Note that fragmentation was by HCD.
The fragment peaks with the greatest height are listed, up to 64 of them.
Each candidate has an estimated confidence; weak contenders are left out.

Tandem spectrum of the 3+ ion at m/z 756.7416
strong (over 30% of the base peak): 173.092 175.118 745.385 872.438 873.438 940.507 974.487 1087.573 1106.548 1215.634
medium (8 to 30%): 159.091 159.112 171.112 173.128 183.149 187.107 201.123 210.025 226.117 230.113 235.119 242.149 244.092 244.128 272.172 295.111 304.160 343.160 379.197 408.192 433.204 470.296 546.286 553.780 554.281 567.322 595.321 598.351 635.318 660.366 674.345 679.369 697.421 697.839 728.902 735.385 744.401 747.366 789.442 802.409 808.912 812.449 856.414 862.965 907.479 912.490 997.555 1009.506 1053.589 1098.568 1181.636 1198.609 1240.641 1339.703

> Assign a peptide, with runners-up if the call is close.
DKIIGAVDQIQLTQAQLEER
Conf.: confident, 99%

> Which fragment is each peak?
974.487 y8, 745.385 y6, 873.438 y7, 1087.573 y9, 940.507 b9, 1215.634 y10, 175.118 y1, 674.345 y5, 244.128 b2, 546.286 y4, 1053.589 b10, 244.092 int(DQ), 304.160 y2, 226.117 b2-H2O, 242.149 int(QI), 470.296 b4, 433.204 y3, 856.414 y7-NH3, 697.421 b7, 343.160 int(VDQ), 1198.609 y10-NH3, 598.351 b6, 171.112 int(IG), 230.113 int(TQ), 812.449 b8